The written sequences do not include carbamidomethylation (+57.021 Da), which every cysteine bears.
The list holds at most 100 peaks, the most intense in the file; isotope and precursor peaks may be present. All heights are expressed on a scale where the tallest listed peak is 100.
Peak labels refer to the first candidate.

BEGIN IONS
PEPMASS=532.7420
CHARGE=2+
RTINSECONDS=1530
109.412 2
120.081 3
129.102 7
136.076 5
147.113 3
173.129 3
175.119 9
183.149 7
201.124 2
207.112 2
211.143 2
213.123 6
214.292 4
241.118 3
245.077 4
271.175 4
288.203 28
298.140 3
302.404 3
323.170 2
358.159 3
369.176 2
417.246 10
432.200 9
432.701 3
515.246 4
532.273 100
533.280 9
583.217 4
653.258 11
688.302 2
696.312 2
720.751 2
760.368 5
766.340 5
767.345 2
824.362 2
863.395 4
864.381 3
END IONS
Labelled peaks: y1 147.113, y4 583.217, y5 696.312, y7 824.362, b2 241.118, b3 298.140, b4 369.176, y1-18 129.102, y7-64 760.368, a2 213.123
ID: [+26.0157]-VDGALCM[+15.9949]EK
Chance of being right: 70%
Other contenders: none found
Measured neutral mass: 1063.469 Da

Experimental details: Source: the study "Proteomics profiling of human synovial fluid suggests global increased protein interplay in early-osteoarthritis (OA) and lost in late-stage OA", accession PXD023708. The sample originates from Homo sapiens. Sample details: material: synovial fluid; clinical group: knee osteoarthritis. Proteins were subjected to digestion with trypsin. Setup: Q Exactive HF-X, HCD.